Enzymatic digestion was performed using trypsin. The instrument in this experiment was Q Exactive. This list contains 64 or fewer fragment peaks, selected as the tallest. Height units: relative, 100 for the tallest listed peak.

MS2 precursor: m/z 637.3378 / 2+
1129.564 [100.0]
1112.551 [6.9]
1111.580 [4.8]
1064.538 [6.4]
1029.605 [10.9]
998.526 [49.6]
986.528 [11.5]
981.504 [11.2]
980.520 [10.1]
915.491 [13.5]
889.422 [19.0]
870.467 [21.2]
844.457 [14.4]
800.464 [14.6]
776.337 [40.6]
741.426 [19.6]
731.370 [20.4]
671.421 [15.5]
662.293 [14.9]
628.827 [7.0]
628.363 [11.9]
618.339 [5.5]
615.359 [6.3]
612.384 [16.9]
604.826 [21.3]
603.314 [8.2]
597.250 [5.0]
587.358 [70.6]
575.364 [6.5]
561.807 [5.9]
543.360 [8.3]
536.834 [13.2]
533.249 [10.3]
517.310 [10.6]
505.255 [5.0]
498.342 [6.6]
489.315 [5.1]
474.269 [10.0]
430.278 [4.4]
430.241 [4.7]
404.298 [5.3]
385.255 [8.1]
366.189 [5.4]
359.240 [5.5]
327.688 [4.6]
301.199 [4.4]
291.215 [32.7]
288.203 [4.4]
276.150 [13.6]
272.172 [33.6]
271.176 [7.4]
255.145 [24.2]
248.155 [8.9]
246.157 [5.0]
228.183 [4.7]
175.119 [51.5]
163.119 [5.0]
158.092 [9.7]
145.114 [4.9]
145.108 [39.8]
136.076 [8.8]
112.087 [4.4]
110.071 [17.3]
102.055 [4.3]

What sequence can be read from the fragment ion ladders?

Precursor m/z 637.3378, charge 2+, neutral mass 1272.661 Da.

The y-ion series, read from the C-terminus, with a start of 19.018 (water plus a proton):
y1 175.119: +156.101 = R
y2 272.172: +97.053 = P
y3 385.255: +113.083 = L/I
y4 498.342: +113.087 = L/I
y5 612.384: +114.042 = N
y6 741.426: +129.042 = E
y7 870.467: +129.041 = E
y8 998.526: +128.059 = Q
What remains between the final y ion and the whole peptide (MH+)? 275.14 = M with the terminal +144.10

Take a proton (1.007) as the start and read the b series from the N-terminus:
b1 276.150: +275.143 = M with the terminal +144.10
b3 533.249: +257.099 = a gap consistent with A + W, or C(+57.02) + P, or E + Q
b4 662.293: +129.044 = E
b5 776.337: +114.044 = N
b6 889.422: +113.085 = L/I
Between the last b ion and the whole peptide (MH+ - H2O): 366.24 = unidentified residues

[iTRAQ4plex]-MQEENIIPR is the matched peptide, and its calculated mass is 1272.662 Da. Caveat: nothing in these steps tells L from I.

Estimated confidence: confident
Fragment ions: 175.119 y1, 998.526 y8, 776.337 b5, 145.108 whole tag, 272.172 y2, 255.145 y2-NH3, 870.467 y7, 741.426 y6, 889.422 b6, 612.384 y5, 662.293 b4, 276.150 b1, 981.504 y8-NH3, 533.249 b3, 980.520 y8-H2O, 158.092 y1-NH3, 248.155 a1, 385.255 y3, 628.827 parent-NH3^2+, 498.342 y4, 505.255 a3, 112.087 imm R-NH3, 102.055 imm E